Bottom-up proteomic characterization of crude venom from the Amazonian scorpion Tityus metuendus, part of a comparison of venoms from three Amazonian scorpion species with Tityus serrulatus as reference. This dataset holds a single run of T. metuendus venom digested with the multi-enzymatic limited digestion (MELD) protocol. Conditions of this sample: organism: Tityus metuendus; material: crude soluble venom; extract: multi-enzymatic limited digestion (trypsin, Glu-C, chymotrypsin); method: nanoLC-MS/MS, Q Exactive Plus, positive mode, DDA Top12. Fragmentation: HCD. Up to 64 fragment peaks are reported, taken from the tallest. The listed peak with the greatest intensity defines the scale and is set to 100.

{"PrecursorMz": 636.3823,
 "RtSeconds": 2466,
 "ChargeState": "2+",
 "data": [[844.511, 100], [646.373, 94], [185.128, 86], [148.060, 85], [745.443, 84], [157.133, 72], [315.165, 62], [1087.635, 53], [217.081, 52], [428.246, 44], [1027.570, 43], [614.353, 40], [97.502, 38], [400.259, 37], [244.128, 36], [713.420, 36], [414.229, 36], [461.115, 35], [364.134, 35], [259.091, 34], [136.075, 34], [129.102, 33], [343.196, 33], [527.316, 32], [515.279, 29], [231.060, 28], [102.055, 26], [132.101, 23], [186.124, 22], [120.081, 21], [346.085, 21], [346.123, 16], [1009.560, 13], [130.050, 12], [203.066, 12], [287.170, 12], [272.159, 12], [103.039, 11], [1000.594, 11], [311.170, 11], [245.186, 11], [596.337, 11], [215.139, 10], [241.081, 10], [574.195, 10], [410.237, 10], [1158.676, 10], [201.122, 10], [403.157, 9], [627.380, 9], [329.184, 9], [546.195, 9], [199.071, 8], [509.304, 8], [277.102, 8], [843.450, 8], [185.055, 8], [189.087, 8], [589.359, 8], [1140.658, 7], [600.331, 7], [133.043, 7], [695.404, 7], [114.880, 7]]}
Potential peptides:
1) IASGVVVGKDTLL (prob. 99%)
Molecular formula: C57H102N14O18
Monoisotopic mass: 1270.7497 Da
Precursor mass error: +0.3 ppm
Intensity explained: 57%
Precursor neutral mass: 1270.750 Da
Residues whose order the peaks leave open: K9-T11
What each peak is:
* 132.101 = y1
* 157.133 = a2
* 185.128 = b2
* 186.124 = int. GK
* 189.087 = int. DT-CO
* 199.071 = int. DT-H2O
* 215.139 = int. TL
* 217.081 = int. DT
* 244.128 = int. KD
* 245.186 = y2
* 272.159 = b3
* 311.170 = b4-H2O
* 315.165 = int. ASGV
* 329.184 = b4
* 343.196 = int. SGVV
* 410.237 = b5-H2O
* 428.246 = b5
* 509.304 = b6-H2O
* 527.316 = b6
* 589.359 = y5
* 627.380 = precursor-H2O^2
* 646.373 = y6
* 745.443 = y7
* 844.511 = y8
* 1000.594 = y10
* 1009.560 = b11-H2O
* 1027.570 = b11
* 1087.635 = y11
* 1140.658 = b12
* 1158.676 = y12